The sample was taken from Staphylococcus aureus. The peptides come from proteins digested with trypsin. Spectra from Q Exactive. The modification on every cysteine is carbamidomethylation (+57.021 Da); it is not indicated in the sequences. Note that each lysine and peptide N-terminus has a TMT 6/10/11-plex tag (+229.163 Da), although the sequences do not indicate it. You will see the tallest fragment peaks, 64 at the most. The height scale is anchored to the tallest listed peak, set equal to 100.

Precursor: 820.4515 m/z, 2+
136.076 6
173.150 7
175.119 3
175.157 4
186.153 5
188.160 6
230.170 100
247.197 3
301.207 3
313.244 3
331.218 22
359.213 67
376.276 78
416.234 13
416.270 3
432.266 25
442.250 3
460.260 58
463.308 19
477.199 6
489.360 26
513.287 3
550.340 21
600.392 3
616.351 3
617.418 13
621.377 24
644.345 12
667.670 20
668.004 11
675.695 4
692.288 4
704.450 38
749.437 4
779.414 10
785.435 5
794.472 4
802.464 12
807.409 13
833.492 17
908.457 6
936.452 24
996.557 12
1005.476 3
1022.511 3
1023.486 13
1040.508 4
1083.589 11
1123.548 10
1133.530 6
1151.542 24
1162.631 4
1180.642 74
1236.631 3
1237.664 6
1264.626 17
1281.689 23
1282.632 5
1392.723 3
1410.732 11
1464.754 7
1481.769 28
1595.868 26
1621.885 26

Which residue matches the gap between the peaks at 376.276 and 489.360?
The match is leucine or isoleucine (L/I): gap 113.084, residue mass 113.084.

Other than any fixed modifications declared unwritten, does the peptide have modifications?
No, there is none to report.

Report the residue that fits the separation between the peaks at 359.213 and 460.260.
That is a gap of 101.047, so it matches threonine (T) (residue mass 101.048).

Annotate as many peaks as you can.
ion	m/z
tag ion	230.170
y1	376.276
y8	1180.642
b1	359.213
b2	460.260
y4	704.450
y2	489.360
a2	432.266
b8	1151.542
b6	936.452
y9	1281.689
a1	331.218
y5	833.492
b9	1264.626
y3	617.418
b5	807.409
b7	1023.486
b4	644.345
y6	996.557
y7	1083.589
a8	1123.548
a5	779.414
a6	908.457
imm(Y)	136.076
int. PSYE	477.199
b8-H2O	1133.530
int. PSYESQ	692.288
y8-H2O	1162.631
b7-H2O	1005.476
a4	616.351
a9	1236.631
y3-NH3	600.392
b2-H2O	442.250

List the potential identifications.
ETPSYESQIK
Confidence in the match: 0.99
Lower-ranked matches: none

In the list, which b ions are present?
b1, b2, b4, b5, b6, b7, b8 and b9.

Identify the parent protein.
2-oxoacid ferredoxin oxidoreductase (porB, W8UY88), residues 252 to 261 (not unique: other genes encoding it, 3).

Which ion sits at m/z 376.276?
That peak, m/z 376.276, is y1: the last residue (K), charge 1+.